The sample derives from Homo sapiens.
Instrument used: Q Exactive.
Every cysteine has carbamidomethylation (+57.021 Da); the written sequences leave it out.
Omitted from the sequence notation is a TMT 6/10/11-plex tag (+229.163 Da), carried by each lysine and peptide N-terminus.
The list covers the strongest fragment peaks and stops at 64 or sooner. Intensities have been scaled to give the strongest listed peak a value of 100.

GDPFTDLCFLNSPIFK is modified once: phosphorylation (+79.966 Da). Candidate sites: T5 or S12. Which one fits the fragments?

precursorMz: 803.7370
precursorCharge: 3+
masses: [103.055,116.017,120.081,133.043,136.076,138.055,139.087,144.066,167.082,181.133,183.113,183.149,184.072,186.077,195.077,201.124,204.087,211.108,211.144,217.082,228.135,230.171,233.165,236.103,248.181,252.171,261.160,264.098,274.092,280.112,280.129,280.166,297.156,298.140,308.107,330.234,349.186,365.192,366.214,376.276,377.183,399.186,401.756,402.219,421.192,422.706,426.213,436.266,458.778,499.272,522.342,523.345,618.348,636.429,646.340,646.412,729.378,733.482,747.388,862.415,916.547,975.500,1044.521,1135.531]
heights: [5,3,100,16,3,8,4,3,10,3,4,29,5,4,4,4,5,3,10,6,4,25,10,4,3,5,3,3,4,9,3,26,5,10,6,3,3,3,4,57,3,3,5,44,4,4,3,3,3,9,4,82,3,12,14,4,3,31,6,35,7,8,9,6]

Judged by b5 at 747.388, b6 at 862.415 and b7 at 975.500, the fit is to S12 and not to T5. The modified residue is S12: GDPFTDLCFLNS[Phospho]PIFK.

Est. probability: 99%
Fragment matches: {"376.276": "y1", "523.345": "y2", "636.429": "y3", "733.482": "y4", "402.219": "b2", "499.272": "b3", "646.340": "b4", "747.388": "b5", "862.415": "b6", "975.500": "b7", "1135.531": "b8", "401.756": "y5-H3PO4²⁺", "916.547": "y6-H3PO4", "458.778": "y6-H3PO4²⁺", "729.378": "b5-H2O", "618.348": "a4", "183.149": "PI-CO internal", "211.144": "PI internal", "217.082": "TD internal", "228.135": "LN internal", "233.165": "FL-CO internal", "261.160": "FL internal", "280.112": "CF-CO internal", "308.107": "CF internal", "421.192": "LCF internal", "120.081": "immonium F", "133.043": "immonium C(cam)", "230.171": "tag ion"}